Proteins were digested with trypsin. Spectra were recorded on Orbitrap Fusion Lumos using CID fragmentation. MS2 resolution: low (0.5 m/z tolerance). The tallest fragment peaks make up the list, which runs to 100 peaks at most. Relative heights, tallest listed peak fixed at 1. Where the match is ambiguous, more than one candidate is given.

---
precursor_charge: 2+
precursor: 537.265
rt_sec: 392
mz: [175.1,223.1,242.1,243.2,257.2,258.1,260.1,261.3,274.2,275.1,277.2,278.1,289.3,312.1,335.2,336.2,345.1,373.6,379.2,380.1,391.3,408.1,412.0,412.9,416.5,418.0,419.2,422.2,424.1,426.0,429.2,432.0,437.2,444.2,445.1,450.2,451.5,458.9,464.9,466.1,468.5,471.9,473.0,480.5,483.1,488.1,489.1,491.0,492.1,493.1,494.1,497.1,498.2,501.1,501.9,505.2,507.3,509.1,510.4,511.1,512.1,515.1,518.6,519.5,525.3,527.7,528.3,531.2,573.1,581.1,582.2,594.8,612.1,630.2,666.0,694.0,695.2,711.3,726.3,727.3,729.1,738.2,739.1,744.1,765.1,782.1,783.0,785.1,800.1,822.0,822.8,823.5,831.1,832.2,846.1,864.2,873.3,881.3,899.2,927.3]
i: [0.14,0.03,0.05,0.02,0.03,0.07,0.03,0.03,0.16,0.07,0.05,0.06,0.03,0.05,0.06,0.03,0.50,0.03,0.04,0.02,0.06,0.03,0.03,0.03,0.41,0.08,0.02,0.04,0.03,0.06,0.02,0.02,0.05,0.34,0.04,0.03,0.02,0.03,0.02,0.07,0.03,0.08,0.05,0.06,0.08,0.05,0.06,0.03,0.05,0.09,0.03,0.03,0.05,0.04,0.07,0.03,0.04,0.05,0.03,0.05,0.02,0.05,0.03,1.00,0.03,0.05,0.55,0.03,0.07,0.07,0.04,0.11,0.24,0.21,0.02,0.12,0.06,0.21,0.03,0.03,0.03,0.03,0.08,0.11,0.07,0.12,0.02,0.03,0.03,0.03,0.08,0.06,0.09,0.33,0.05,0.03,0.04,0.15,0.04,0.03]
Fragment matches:
y1 175.1
y2 274.2
b3-H2O 312.1
y3 345.1
y4 or b4 444.2
b5-H2O 483.1
b5 501.1
precursor-H2O 2+ 528.3
b6-H2O 612.1
b6 or y6 630.2
b7-H2O 711.3
y7 744.1
b8-H2O 782.1
b8-H2O isotope 783.0
y8 873.3
b9-H2O 881.3
Top candidate: EAENGEVAVR
Confidence: confident
Matched intensity: 36% | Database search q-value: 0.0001 | Measured neutral mass: 1072.515 Da | Order not shown by the fragments: E1-A2, N4-G5, E6-V7